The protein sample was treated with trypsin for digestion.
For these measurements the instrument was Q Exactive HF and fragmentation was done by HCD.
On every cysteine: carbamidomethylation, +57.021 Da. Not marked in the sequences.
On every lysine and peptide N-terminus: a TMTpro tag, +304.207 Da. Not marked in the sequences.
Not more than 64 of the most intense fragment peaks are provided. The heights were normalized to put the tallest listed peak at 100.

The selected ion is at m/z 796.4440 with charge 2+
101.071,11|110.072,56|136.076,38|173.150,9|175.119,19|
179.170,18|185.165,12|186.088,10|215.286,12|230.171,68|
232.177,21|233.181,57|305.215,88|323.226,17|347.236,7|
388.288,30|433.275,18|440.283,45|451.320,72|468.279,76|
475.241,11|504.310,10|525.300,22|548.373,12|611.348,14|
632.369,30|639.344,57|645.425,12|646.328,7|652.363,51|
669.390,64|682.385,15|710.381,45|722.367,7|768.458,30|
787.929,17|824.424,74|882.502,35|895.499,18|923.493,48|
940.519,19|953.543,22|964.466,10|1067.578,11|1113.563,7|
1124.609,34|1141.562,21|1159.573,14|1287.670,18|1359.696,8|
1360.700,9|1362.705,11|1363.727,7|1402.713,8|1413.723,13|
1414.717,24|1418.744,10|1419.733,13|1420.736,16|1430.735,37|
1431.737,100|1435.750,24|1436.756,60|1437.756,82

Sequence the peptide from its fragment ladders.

The neutral mass of the precursor (m/z 796.4440, 2+) is 1590.873 Da.

y ions in order from the C-terminus, measured from water plus a proton (19.018):
y1 451.320: +432.302 = K(+304.21)
y 669.390: +218.070 = a mass that would fit A + M(+15.99), or M + S
y 768.458: +99.068 = V
y 882.502: +114.044 = N
y 953.543: +71.041 = A
y 1067.578: +114.035 = N
y 1124.609: +57.031 = G
From the end of the y ladder to the whole peptide (MH+): 467.27 = Y with the terminal +304.21

b-ion series, N-terminus onward, starting at 1.007 (a proton):
b1 468.279: +467.272 = Y with the terminal +304.21
b2 525.300: +57.021 = G
b3 639.344: +114.044 = N
b4 710.381: +71.037 = A
b5 824.424: +114.043 = N
b6 923.493: +99.069 = V
b 1141.562: +218.069 = a mass that would fit A + M(+15.99), or M + S
MH+ - H2O - last b ion: 432.31 = K(+304.21)

Sequence with mass gaps: YGNANV[218.069]K.

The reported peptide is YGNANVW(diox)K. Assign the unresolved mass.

The gap of 218.069 is W(diox), calculated 218.069.
Calculated mass 1590.865 Da; observed 1590.873 Da.

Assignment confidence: good, 90%
Ion assignments:
cleaved tag	305.215
b(1)	468.279
b(5)	824.424
y(1)	451.320
y(2)	669.390
b(3)	639.344
y(2)-NH3	652.363
b(6)	923.493
b(4)	710.381
a(1)	440.283
imm. Y	136.076
y(4)	882.502
y(7)	1124.609
y(3)	768.458
b(2)	525.300
y(5)	953.543
b(7)	1141.562
a(6)	895.499
precursor-NH3++	787.929
a(4)	682.385
a(3)	611.348
y(6)	1067.578
int(NA)	186.088
a(7)	1113.563